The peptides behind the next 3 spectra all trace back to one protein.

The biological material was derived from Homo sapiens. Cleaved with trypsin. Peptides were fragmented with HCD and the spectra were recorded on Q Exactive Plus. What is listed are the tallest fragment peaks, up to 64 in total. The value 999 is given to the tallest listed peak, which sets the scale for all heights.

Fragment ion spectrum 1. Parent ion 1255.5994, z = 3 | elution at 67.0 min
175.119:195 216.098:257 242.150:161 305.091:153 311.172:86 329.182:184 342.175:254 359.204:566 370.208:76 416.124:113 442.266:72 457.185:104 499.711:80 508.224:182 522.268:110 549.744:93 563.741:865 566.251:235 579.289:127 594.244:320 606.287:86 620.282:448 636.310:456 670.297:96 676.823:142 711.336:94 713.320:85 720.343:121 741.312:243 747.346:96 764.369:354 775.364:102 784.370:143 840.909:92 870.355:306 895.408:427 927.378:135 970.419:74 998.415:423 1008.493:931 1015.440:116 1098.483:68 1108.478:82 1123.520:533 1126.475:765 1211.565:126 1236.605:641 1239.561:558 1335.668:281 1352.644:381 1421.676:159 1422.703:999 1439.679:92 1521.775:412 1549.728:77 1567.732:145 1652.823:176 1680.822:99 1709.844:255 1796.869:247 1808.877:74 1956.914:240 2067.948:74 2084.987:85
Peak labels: 175.119 (y1), 359.204 (y3), 522.268 (y4), 579.289 (y5), 636.310 (y6), 764.369 (y7), 895.408 (y8), 1008.493 (y9), 1123.520 (y10), 1236.605 (y11), 1335.668 (y12), 1422.703 (y13), 1521.775 (y14), 1652.823 (y15), 1709.844 (y16), 1796.869 (y17), 1956.914 (y18), 457.185 (b4), 594.244 (b5), 741.312 (b6), 870.355 (b7), 927.378 (b8), 998.415 (b9), 499.711 (b9++), 1126.475 (b10), 563.741 (b10++), 1239.561 (b11), 620.282 (b11++), 1352.644 (b12), 676.823 (b12++), 1439.679 (b13), 720.343 (b13++), 1567.732 (b14), 784.370 (b14++), 1680.822 (b15), 840.909 (b15++), 1808.877 (b16), 342.175 (y3-NH3), 747.346 (y7-NH3), 2067.948 (y19-NH3), 1421.676 (b13-H2O), 711.336 (b13-H2O++), 1549.728 (b14-H2O), 775.364 (b14-H2O++), 566.251 (a5), 713.320 (a6), 970.419 (a9), 1098.483 (a10), 1211.565 (a11), 216.098 (int(SQ)), 242.150 (int(QI)), 305.091 (int(C(+57.02)SG)), 311.172 (int(LSQ-H2O)), 329.182 (int(LSQ)), 370.208 (int(QLQ)), 442.266 (int(QILS))
ID: MTSHHFEGAQILSQLQC(+57.02)SGMVSVLDLMQGGYPSR
Probability correct: 0.99

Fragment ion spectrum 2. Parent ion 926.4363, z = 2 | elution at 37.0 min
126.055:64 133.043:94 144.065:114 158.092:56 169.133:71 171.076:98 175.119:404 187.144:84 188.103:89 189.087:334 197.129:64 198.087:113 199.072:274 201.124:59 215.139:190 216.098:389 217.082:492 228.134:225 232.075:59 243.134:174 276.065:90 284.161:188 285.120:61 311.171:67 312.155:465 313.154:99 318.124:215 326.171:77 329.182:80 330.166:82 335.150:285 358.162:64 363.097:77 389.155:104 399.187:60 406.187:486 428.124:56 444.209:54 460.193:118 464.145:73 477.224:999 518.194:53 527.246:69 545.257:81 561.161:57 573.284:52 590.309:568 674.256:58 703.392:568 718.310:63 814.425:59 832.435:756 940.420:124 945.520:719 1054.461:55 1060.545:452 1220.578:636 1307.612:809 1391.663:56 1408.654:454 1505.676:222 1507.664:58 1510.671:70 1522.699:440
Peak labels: 175.119 (y1), 335.150 (y2), 406.187 (y3), 477.224 (y4), 590.309 (y5), 703.392 (y6), 832.435 (y7), 945.520 (y8), 1060.545 (y9), 1220.578 (y10), 1307.612 (y11), 1408.654 (y12), 1522.699 (y13), 217.082 (b2), 330.166 (b3), 444.209 (b4), 545.257 (b5), 158.092 (y1-NH3), 318.124 (y2-NH3), 460.193 (y4-NH3), 573.284 (y5-NH3), 814.425 (y7-H2O), 1505.676 (y13-NH3), 199.072 (b2-H2O), 312.155 (b3-H2O), 527.246 (b5-H2O), 189.087 (a2), 187.144 (int(TI-CO)), 188.103 (int(NT-CO)), 197.129 (int(TI-H2O)), 198.087 (int(NT-H2O)), 215.139 (int(TI)), 216.098 (int(NT)), 228.134 (int(IN)), 232.075 (int(AC(+57.02))), 243.134 (int(IE)), 276.065 (int(C(+57.02)D)), 311.171 (int(TIN-H2O)), 329.182 (int(TIN)), 358.162 (int(DIE)), 363.097 (int(SC(+57.02)D)), 464.145 (int(TSC(+57.02)D)), 518.194 (int(C(+57.02)DIE)), 133.043 (immonium C(cam))
ID: DTINTSC(+57.02)DIELLAAC(+57.02)R
Probability correct: 0.99

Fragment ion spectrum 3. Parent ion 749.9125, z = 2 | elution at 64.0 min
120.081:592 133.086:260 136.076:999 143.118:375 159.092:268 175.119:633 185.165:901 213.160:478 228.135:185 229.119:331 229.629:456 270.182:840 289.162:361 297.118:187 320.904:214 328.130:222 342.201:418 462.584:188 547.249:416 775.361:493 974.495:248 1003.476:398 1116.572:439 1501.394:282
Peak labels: 175.119 (y1), 289.162 (y2), 547.249 (y4), 775.361 (y6), 1003.476 (y8), 1116.572 (y9), 213.160 (b2), 270.182 (b3), 185.165 (a2), 229.119 (int(LD)), 342.201 (int(ILD))
ID: LVGILDILDEENR
Probability correct: 0.99

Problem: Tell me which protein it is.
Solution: Unconventional myosin-VI (MYO6, Q9UM54).

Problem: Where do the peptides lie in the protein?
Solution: LVGILDILDEENR (522-534), MTSHHFEGAQILSQLQCSGMVSVLDLMQGGYPSR (675-708), DTINTSCDIELLAACR (1096-1111).

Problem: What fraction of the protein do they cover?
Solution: Coverage 5% (63/1294 residues).